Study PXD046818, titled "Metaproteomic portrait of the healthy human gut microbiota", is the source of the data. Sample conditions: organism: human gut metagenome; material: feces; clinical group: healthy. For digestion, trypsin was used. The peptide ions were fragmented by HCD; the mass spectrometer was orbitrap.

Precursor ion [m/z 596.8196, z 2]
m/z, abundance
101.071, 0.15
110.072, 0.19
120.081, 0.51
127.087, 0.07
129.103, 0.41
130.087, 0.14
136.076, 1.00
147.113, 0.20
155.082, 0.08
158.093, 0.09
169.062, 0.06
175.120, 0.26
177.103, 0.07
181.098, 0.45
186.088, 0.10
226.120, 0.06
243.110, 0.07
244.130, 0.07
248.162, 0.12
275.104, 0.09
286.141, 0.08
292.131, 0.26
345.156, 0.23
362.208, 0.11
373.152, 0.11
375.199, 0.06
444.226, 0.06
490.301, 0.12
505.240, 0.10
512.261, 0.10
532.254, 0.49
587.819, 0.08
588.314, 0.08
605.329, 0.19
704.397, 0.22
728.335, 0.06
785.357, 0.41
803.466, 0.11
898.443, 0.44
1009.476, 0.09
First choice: QGGFVVDKNTK - 99%
Modifications: none
Calculated mass: 1191.6248 Da
Explained intensity: 38%
Bonds covered: 9 of 10
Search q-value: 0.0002
Measured neutral mass: 1191.625 Da
Order taken from the database: Q1-G2
Matched peaks: 147.11 [y1] | 248.16 [y2] | 362.21 [y3] | 490.30 [y4] | 605.33 [y5] | 704.40 [y6] | 803.47 [y7] | 186.09 [b2] | 243.11 [b3] | 588.31 [b6] | 129.10 [y1-18] | 130.09 [y1-17] | 169.06 [b2-17] | 373.15 [b4-17] | 101.07 [a1] | 158.09 [a2] | 587.82 [parent-18^2+] | 120.08 [F immonium]